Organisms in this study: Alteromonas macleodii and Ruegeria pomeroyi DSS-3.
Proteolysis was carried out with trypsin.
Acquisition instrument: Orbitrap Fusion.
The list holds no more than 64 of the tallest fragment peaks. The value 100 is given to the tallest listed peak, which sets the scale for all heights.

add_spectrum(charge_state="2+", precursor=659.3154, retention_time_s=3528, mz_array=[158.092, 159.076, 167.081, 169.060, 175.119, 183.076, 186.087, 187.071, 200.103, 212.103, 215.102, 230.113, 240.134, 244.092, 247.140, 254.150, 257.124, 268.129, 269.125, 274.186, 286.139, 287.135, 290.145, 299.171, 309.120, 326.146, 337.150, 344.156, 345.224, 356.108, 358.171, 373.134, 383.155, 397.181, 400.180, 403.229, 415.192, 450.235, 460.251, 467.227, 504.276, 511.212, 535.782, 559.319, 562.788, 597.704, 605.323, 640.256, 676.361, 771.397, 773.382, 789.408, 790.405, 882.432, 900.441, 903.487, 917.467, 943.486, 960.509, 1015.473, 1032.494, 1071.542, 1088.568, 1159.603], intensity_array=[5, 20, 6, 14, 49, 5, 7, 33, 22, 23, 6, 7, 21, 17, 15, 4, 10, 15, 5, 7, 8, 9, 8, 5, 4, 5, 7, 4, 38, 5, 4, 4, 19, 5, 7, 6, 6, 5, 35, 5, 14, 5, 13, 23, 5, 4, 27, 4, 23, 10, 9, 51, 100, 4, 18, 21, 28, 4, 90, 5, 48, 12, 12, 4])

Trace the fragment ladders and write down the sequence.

A neutral mass of 1316.616 Da follows from the precursor at m/z 659.3154 with charge 2+.

The y-ion series, read from the C-terminus, with a start of 19.018 (water plus a proton):
y1 175.119: +156.101 = R
y2 274.186: +99.067 = V
y3 345.224: +71.038 = A
y4 460.251: +115.027 = D
y5 559.319: +99.068 = V
y7 789.408: +230.089 = a gap consistent with E + T, or M + V
y8 917.467: +128.059 = Q
y9 1032.494: +115.027 = D
Spacing between the final y ion and MH+: 285.13 = a gap consistent with E + R, or V + W

Start at 1.007 (a proton) and follow the b series from the N-terminus:
b? 187.071: +186.064 = a gap consistent with W, or A + D, or E + G
b? 286.139: +99.068 = V

Combined: [gap 186.064]VDQ[gap 230.089]VDAVR. These steps give only the mass of each gap.

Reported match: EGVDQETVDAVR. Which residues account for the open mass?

Gap 186.064 -> EG (186.064)
Gap 230.089 -> ET (230.090)
Whole peptide: calculated 1316.621 Da, measured 1316.616.

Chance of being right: 99%
What each peak is:
* 158.092 = y(1)-NH3
* 159.076 = a(2)
* 169.060 = b(2)-H2O
* 175.119 = y(1)
* 187.071 = b(2)
* 215.102 = VD internal
* 244.092 = DQ internal
* 268.129 = b(3)-H2O
* 274.186 = y(2)
* 286.139 = b(3)
* 345.224 = y(3)
* 373.134 = DQE internal
* 383.155 = b(4)-H2O
* 400.180 = GVDQ internal
* 450.235 = y(8)-H2O 2+
* 460.251 = y(4)
* 511.212 = b(5)-H2O
* 559.319 = y(5)
* 640.256 = b(6)-H2O
* 771.397 = y(7)-H2O
* 789.408 = y(7)
* 900.441 = y(8)-NH3
* 917.467 = y(8)
* 1015.473 = y(9)-NH3
* 1032.494 = y(9)
Probably co-isolated: ASAQGINATTLDR (2+), giving b(3) 230.113, y(2) 290.145, b(4) 358.171, y(3) 403.229, b(5) 415.192, y(4) 504.276, y(5) 605.323, y(6) 676.361, y(7) 790.405, y(8) 903.487, y(9) 960.509, y(10) 1088.568, y(11) 1159.603